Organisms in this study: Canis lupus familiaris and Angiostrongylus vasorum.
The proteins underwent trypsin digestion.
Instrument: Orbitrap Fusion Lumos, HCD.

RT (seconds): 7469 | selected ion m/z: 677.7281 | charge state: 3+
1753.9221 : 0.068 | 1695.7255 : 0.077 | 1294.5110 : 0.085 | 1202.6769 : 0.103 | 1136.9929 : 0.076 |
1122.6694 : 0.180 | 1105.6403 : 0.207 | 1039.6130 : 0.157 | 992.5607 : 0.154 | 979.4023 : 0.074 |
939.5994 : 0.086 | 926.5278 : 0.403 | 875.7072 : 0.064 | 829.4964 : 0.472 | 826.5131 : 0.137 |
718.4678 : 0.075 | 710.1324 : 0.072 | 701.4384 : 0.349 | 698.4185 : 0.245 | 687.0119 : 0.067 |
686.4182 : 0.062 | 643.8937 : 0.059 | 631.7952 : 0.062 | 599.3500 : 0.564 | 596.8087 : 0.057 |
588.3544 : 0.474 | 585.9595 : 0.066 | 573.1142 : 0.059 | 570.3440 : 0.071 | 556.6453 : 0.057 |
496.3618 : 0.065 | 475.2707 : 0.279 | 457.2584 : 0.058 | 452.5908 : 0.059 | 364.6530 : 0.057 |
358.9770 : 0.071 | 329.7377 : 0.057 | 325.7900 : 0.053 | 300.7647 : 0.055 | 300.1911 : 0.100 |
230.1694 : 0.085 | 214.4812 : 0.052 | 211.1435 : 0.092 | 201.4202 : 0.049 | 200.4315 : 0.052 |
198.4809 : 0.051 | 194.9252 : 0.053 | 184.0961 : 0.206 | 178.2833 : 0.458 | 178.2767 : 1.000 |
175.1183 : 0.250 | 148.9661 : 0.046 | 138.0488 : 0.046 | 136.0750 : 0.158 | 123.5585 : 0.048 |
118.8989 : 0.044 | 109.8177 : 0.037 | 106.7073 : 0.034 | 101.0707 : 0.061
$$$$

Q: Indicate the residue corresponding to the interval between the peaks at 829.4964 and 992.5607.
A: The interval measures 163.0643 and matches tyrosine (Y), residue mass 163.0633.

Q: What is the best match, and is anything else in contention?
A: [TMT6plex]-SASILQYLK[Succinyl]VPLVDR
Confidence: strong, 90%
Other candidates: n/a

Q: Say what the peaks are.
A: 175.1183 y1; 599.3500 y5; 698.4185 y6; 926.5278 y7; 1039.6130 y8; 1202.6769 y9; 475.2707 b3; 588.3544 b4; 701.4384 b5; 829.4964 b6; 992.5607 b7; 1105.6403 b8; 457.2584 b3-H2O; 570.3440 b4-H2O; 211.1435 internal PL; 101.0707 immonium Q; 136.0750 immonium Y; 230.1694 intact tag

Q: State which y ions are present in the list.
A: y1, y5, y6, y7, y8 and y9.

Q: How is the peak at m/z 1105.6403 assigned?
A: m/z 1105.6403 is identified as b8, representing the first 8 residues (SASILQYL), charge 1+.

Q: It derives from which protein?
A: Coagulation factor IX (F9, P19540, Canis lupus), residues 356 to 370.